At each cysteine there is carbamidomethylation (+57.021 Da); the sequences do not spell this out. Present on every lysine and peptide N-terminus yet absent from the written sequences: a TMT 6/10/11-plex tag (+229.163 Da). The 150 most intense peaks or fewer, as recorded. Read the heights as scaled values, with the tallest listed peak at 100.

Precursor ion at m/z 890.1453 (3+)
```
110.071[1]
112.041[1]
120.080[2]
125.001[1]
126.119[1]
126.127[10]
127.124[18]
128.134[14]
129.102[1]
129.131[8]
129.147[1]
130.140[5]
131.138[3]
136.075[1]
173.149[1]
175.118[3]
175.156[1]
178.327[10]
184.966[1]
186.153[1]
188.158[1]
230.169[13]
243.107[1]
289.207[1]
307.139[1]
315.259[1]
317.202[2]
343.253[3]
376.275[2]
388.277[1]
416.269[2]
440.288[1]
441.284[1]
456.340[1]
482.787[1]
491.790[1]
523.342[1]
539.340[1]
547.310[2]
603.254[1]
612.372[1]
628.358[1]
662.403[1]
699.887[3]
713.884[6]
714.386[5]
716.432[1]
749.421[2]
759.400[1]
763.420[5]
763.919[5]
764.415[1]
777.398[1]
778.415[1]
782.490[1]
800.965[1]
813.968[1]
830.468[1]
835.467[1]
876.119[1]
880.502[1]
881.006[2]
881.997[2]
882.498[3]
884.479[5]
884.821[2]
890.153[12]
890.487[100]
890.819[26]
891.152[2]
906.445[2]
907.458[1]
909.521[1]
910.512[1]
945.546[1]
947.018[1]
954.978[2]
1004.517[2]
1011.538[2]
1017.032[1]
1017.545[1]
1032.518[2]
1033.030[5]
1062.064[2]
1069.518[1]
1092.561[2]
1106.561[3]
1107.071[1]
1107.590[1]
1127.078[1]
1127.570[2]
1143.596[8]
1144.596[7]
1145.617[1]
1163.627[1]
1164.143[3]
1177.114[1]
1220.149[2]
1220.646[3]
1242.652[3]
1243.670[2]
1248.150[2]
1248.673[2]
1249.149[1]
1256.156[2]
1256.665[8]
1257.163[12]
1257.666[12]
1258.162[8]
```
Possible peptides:
1) SVMTEEYKVPD[-18.0106]GMVGFIIGR (fair)
Observed mass: 2667.414 Da
Assignments: 120.080 immonium F | 126.119 tag reporter | 126.127 tag reporter | 127.124 tag reporter | 128.134 tag reporter | 129.131 tag reporter | 130.140 tag reporter | 131.138 tag reporter | 136.075 immonium Y | 175.118 y1+ | 230.169 tag ion | 289.207 a1+ | 317.202 b1+ | 388.277 a2+ | 416.269 b2+ | 441.284 y4-NH3+ | 547.310 b3+ | 662.403 y6+ | 713.884 b8++ | 714.386 b8++ M+1 | 759.400 b5-H2O+ | 763.420 b9++ | 763.919 b9++ M+1 | 764.415 b9++ M+2 | 777.398 b5+ | 881.997 y14++ | 882.498 y14++ M+1 | 884.479 parent-NH3+++ | 884.821 parent-NH3+++ M+1 | 906.445 b6+ | 1032.518 b15++ | 1069.518 b7+ | 1127.078 y18++ | 1127.570 y18++ M+1 | 1143.596 y11+ | 1144.596 y11+ M+1 | 1242.652 y12+

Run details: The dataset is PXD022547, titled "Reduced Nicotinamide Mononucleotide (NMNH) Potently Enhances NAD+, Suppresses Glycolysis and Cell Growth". The origin of the sample is Homo sapiens. Sample conditions: material: cultured cells. The sample was digested using trypsin. Instrument: Orbitrap Fusion Lumos; fragmentation: HCD.